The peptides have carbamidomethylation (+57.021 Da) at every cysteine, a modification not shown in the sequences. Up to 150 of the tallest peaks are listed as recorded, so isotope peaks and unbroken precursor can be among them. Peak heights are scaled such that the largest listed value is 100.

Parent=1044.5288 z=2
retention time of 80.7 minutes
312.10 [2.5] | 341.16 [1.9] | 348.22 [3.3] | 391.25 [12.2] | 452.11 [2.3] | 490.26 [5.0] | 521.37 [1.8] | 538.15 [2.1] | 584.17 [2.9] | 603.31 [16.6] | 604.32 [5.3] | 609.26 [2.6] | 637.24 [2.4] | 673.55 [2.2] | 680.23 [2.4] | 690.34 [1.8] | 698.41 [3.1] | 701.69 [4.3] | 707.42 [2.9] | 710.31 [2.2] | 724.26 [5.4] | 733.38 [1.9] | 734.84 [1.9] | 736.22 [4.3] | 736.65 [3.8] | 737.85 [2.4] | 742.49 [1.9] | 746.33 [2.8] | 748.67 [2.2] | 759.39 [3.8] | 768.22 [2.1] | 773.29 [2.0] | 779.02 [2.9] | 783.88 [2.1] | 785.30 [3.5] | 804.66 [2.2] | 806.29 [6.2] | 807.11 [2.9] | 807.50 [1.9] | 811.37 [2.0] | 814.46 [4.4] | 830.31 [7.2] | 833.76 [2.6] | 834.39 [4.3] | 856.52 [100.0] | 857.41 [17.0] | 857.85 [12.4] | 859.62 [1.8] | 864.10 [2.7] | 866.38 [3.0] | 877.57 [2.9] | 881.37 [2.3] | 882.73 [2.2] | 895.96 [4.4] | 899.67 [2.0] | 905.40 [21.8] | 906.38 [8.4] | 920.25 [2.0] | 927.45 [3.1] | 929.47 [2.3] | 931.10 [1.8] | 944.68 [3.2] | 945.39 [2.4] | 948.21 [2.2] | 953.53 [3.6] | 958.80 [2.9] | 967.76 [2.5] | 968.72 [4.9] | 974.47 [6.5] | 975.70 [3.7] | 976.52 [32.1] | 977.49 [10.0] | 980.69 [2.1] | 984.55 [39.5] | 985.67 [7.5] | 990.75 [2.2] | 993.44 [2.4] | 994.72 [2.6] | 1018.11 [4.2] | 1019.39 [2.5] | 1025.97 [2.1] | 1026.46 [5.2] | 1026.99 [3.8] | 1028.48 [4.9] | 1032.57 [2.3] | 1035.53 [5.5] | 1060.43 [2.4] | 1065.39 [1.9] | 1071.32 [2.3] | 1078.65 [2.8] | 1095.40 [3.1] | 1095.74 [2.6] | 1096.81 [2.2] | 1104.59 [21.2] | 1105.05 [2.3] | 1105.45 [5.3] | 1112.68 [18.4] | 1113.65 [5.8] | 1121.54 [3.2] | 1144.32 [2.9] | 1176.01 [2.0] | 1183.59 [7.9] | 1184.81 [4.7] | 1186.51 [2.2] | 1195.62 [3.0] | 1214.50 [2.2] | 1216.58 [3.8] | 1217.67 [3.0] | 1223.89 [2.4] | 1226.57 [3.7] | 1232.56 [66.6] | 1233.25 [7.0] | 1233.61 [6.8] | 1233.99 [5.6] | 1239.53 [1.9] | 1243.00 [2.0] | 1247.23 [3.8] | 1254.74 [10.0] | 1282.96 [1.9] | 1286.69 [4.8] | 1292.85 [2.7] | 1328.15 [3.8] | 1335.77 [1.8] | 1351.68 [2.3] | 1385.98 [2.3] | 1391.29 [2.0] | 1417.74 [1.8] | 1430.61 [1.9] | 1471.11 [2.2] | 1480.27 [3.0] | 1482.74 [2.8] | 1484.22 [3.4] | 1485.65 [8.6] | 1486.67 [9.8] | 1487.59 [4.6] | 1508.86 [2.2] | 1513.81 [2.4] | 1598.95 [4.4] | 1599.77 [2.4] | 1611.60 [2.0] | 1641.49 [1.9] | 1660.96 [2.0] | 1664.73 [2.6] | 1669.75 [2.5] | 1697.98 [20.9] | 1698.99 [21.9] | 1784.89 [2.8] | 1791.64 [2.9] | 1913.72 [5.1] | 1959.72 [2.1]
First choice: VVVYDEEAAQQPGVLVSER
Match confidence: high
Competing matches: none
Modified residues: none; Chemical formula: C91H146N24O32; Theoretical neutral mass: 2087.0535 Da; Precursor mass error: -5.0 ppm; Share of listed intensity explained: 56%; Bonds covered: 10 of 18; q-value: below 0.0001; Species: Prymnesium parvum; Residues the ladder does not order: V1-E7, G13-V14, E18-R19
Explained peaks:
y(3)+: 391.25
y(4)+: 490.26
y(5)+: 603.31
y(5)+ M+1: 604.32
y(7)+: 759.39
b(7)+: 834.39
y(8)+: 856.52
y(8)+ M+1: 857.41
b(8)+: 905.40
b(8)+ M+1: 906.38
b(9)+: 976.52
b(9)+ M+1: 977.49
y(9)+: 984.55
y(9)+ M+1: 985.67
b(10)+: 1104.59
y(10)+: 1112.68
y(10)+ M+1: 1113.65
y(11)+: 1183.59
b(11)+: 1232.56
y(12)+: 1254.74
b(14)+: 1485.65
b(14)+ M+1: 1486.67
b(15)+: 1598.95
b(15)+ M+1: 1599.77
b(16)+: 1697.98
b(16)+ M+1: 1698.99
b(17)+: 1784.89

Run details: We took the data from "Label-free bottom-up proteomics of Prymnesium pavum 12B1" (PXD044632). The biological source of the sample is Prymnesium parvum. Conditions of this sample: strain: 12B1; material: lyophilized cell pellet; extract: tryptic peptides (urea/SDS lysate). Proteolytic enzyme: trypsin. Note that the data were acquired on Orbitrap Fusion with CID fragmentation. Low-resolution MS/MS; allow 0.5 m/z on fragment masses.